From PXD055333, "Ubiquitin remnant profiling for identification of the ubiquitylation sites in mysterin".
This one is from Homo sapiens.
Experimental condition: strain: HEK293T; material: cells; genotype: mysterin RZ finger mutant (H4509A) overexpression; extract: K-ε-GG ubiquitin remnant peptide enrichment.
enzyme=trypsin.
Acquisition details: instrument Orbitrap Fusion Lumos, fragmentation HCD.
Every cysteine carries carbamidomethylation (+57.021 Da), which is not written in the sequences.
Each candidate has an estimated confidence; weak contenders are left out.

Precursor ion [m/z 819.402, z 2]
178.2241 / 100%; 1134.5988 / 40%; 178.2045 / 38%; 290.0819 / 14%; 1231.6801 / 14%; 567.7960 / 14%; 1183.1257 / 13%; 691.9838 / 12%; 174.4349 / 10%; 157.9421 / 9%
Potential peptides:
1. CELTPLK(gg)YNTER 60%
Neutral mass: 1636.789 Da
Peak identities: b2 at 290.0819, y8(2+) at 567.7960, y8 at 1134.5988